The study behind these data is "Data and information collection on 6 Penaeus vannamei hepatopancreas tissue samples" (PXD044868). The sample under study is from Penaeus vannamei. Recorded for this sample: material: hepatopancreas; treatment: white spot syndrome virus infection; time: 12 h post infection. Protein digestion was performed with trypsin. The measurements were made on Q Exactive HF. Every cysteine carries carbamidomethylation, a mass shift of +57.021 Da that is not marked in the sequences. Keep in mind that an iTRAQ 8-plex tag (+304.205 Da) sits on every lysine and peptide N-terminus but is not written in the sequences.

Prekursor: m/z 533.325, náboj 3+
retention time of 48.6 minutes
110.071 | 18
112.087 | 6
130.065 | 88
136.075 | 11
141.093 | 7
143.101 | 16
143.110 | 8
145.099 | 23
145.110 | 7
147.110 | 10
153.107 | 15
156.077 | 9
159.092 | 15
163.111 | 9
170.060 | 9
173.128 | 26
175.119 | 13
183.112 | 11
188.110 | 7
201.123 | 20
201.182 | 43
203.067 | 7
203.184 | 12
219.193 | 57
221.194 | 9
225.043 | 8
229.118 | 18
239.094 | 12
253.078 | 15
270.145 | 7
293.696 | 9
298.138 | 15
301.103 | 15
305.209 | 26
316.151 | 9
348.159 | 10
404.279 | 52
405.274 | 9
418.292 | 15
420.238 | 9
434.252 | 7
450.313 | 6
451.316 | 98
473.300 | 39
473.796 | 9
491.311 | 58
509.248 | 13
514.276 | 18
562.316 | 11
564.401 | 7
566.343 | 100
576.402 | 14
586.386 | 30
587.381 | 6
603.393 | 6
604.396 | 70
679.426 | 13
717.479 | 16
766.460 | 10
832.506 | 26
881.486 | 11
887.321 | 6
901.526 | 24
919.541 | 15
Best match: VSILDSLDK
Assignment confidence: very high, 99%
Modified residues: only the fixed ones
Molecular formula: C57[13C]14H124N16[15N]2O22
Calculated mass: 1596.9548 Da
Protein match: Putative cAMP-dependent protein kinase type I regulatory subunit isoform X2 (C7M84_011739, A0A423T0U4)
Position in protein: 71-79
Taxon: Penaeus vannamei
Observed mass: 1596.953 Da
Order not shown by the fragments: none
Peak labels: 451.32 is y1, 566.34 is y2, 679.43 is y3, 766.46 is y4, 881.49 is y5, 404.28 is b1, 491.31 is b2, 604.40 is b3, 717.48 is b4, 832.51 is b5, 919.54 is b6, 473.30 is b2-H2O, 586.39 is b3-H2O, 901.53 is b6-H2O, 576.40 is a3, 173.13 is internal SI-CO, 183.11 is internal SI-H2O, 201.12 is internal SI, 203.07 is internal DS, 229.12 is internal LD, 298.14 is internal LDS-H2O, 316.15 is internal LDS